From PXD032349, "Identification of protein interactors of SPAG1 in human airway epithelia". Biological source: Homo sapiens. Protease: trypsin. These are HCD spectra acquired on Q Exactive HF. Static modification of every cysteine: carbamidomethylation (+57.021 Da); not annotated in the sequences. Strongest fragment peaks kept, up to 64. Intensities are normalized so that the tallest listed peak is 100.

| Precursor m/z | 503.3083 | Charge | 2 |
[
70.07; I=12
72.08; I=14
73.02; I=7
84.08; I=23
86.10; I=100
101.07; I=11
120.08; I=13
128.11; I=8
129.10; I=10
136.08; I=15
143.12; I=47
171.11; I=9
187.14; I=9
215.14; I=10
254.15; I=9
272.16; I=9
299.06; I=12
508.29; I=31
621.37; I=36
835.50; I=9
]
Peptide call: GITILGLYR
Confidence in the match: 0.99
Chemical formula: C47H80N12O12 | Backbone bonds with an ion: 4 of 8 | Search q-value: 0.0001 | Protein: Rho GTPase-activating protein 42 (ARHGAP42, A6NI28) | Location: 409-417 | Order taken from the database: G1-I2, G6-R9
Fragment assignments:
m/z 86.10: immonium L/I
m/z 143.12: a2
m/z 621.37: y5
m/z 508.29: y4
m/z 136.08: immonium Y
m/z 215.14: internal IT
m/z 171.11: b2
m/z 254.15: b3-H2O
m/z 187.14: internal IT-CO
m/z 835.50: y7
m/z 272.16: b3